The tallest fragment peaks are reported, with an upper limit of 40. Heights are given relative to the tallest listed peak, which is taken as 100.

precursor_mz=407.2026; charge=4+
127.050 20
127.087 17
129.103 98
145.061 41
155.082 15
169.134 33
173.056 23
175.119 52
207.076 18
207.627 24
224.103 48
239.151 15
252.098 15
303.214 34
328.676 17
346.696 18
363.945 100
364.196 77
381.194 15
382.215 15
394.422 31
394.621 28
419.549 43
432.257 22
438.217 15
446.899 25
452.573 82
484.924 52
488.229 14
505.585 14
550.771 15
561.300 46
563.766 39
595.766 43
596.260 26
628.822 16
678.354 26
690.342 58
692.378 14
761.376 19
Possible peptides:
#1 DGPVRPQNAEEEKR as its M+1 isotope, moderate
#2 DGPVRPQ[Deamidated]NAEEEKR, very low
A deamidated peptide is hard to tell from a heavier isotope of the unmodified one.
Taxon: Homo sapiens
Identified fragments, assuming the first:
| m/z | ion |
|---|---|
| 175.119 | y1 |
| 303.214 | y2 |
| 432.257 | y3 |
| 561.300 | y4 |
| 690.342 | y5 |
| 761.376 | y6 |
| 381.194 | y6++ |
| 438.217 | y7++ |
| 550.771 | y9++ |
| 628.822 | y10++ |
| 419.549 | y10+++ |
| 678.354 | y11++ |
| 452.573 | y11+++ |
| 484.924 | y12+++ |
| 363.945 | y12++++ |
| 173.056 | b2 |
| 207.627 | y3-H2O++ |
| 252.098 | b3-H2O |
| 145.061 | a2 |
| 127.087 | int GP-CO |
| 155.082 | int GP |
| 364.196 | y12++++ isotope |

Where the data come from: This sample is of Homo sapiens origin. Sample conditions: material: lung tissue; clinical group: lung adenocarcinoma tumor; method: nanoLC-MS/MS, Q Exactive Plus, data-dependent, label-free. Digestion: trypsin. Fragmentation = HCD.